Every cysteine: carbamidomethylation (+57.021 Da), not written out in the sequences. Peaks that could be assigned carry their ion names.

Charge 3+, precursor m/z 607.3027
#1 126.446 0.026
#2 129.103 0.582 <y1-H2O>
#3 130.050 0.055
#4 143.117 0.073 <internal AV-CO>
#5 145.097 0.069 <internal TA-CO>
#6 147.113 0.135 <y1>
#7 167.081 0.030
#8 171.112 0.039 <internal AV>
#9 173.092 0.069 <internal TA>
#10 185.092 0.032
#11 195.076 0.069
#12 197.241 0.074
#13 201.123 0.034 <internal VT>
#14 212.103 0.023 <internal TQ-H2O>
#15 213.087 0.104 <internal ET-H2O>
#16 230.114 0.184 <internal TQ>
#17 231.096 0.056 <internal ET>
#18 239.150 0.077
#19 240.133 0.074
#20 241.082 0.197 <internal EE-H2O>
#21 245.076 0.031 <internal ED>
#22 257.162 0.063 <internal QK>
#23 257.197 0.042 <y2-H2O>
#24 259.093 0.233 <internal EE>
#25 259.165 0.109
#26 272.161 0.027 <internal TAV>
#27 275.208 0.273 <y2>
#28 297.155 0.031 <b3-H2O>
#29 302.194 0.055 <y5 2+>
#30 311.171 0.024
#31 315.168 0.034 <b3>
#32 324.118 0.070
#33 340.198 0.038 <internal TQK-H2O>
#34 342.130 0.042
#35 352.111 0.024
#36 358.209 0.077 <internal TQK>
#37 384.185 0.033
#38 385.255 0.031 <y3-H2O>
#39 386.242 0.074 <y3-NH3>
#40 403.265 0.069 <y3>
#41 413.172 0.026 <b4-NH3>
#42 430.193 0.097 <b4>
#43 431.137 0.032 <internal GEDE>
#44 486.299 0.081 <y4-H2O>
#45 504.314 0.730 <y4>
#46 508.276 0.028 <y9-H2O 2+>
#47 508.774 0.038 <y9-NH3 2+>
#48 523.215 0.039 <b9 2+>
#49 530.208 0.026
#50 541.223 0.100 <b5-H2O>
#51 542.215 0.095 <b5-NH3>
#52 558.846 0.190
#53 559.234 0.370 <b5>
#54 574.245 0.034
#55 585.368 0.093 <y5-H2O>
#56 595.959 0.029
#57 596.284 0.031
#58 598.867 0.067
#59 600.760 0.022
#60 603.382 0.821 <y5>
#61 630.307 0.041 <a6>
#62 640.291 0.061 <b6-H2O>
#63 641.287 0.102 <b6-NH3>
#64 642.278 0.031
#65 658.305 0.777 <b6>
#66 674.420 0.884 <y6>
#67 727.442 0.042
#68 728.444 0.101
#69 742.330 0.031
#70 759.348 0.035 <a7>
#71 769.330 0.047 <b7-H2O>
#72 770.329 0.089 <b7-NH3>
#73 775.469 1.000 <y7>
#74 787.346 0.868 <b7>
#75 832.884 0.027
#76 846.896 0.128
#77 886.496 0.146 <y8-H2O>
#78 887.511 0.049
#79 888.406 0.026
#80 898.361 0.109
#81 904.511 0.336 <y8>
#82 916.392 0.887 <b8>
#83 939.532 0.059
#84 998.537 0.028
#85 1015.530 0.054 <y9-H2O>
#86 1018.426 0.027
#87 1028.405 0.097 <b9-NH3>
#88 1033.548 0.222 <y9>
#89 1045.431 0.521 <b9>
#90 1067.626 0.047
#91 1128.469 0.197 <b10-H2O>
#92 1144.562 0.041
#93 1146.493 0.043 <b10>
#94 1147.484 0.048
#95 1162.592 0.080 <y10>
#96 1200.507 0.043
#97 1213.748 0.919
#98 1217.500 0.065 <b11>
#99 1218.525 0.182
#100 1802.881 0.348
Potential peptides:
1. KGEDEVEEETAVTQKK [confident]
Molecular formula: C75H126N20O32 | Calculated mass: 1818.8847 Da | Explained intensity: 77% | Bond coverage: 13 of 15 | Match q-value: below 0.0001 | Taxon: Sordaria macrospora | Observed mass: 1818.886 Da | Stretches of unproven order: K1-E3

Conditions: Organism of origin: Sordaria macrospora. The proteins were cleaved with trypsin.